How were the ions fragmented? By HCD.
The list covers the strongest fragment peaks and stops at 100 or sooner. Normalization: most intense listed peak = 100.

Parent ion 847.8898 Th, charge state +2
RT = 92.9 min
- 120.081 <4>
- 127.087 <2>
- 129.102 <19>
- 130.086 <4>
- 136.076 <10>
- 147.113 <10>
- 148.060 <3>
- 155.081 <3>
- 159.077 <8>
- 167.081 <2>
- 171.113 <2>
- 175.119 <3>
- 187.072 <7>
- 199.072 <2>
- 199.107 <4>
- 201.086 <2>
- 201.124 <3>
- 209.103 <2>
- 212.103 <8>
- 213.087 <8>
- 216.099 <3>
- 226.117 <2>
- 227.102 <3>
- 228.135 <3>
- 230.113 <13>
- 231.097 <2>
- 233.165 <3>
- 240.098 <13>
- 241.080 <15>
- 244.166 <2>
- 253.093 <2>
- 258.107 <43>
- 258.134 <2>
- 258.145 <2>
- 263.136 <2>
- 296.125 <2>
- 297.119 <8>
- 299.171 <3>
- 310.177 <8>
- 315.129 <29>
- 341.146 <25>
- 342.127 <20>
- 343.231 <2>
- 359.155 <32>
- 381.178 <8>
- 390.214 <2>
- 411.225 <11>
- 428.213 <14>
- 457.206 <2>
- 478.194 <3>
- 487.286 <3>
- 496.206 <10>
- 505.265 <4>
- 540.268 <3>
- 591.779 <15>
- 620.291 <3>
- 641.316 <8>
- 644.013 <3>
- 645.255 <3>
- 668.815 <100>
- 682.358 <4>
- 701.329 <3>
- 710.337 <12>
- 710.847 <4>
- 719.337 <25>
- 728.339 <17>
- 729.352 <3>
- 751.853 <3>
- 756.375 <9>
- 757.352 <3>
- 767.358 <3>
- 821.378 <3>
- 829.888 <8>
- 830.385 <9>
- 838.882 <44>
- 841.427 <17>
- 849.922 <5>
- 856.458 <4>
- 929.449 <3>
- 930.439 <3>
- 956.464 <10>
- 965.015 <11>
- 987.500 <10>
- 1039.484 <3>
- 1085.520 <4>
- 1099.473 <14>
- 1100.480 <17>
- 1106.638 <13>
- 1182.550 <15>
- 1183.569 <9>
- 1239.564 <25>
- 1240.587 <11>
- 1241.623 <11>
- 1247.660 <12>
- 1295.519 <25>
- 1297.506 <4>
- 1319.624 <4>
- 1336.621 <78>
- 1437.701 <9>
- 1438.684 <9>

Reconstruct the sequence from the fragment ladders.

With m/z 847.8898 and charge 2+, the precursor has a neutral mass of 1693.765 Da.

y series (read from the C-terminus; start 19.018, water plus a proton):
y1 147.113: +128.095 = K
y2 310.177: +163.064 = Y
y3 411.225: +101.048 = T
y4 540.268: +129.043 = E
y5 641.316: +101.048 = T
y6 728.339: +87.023 = S
y7 841.427: +113.088 = L/I
y8 956.464: +115.037 = D
y9 1085.520: +129.056 = E
y 1437.701: +352.181 = a stretch of undetermined residues
Subtract the last y ion from the whole peptide (MH+): 257.07 = possibly C(+57.02) + P

Take a proton (1.007) as the start and read the b series from the N-terminus:
b2 258.107: +257.100 = possibly A + W, or C(+57.02) + P, or E + Q
b3 359.155: +101.048 = T

Across the two ladders, b 359.155 to the complement of y 1085.520: 251.10 = possibly H + N

Reading, N- to C-terminus: <gap 257.100>T<gap 251.10>EDLSTETYK (unresolved stretches are given as masses). L is written for L/I.

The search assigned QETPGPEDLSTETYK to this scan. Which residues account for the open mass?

Gap 257.100 -> QE (257.101)
Gap 251.10 -> PGP (251.127)
Calculated mass 1693.768 Da; observed 1693.765 Da.

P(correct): 0.99
Labelled peaks:
m/z 147.11: y1+
m/z 310.18: y2+
m/z 411.23: y3+
m/z 540.27: y4+
m/z 641.32: y5+
m/z 728.34: y6+
m/z 841.43: y7+
m/z 956.46: y8+
m/z 1085.52: y9+
m/z 1182.55: y10+
m/z 591.78: y10++
m/z 1239.56: y11+
m/z 620.29: y11++
m/z 1336.62: y12+
m/z 668.82: y12++
m/z 1437.70: y13+
m/z 719.34: y13++
m/z 258.11: b2+
m/z 359.16: b3+
m/z 129.10: y1-H2O+
m/z 130.09: y1-NH3+
m/z 710.34: y6-H2O+
m/z 1319.62: y12-NH3+
m/z 240.10: b2-H2O+
m/z 241.08: b2-NH3+
m/z 341.15: b3-H2O+
m/z 342.13: b3-NH3+
m/z 496.21: b5-NH3+
m/z 230.11: a2+
m/z 838.88: precursor-H2O++
m/z 127.09: int PG-CO
m/z 155.08: int PG
m/z 171.11: int TP-CO
m/z 199.11: int TP
m/z 201.12: int LS
m/z 213.09: int ET-H2O
m/z 227.10: int PE
m/z 231.10: int ET
m/z 381.18: int PGPE
m/z 136.08: imm(Y)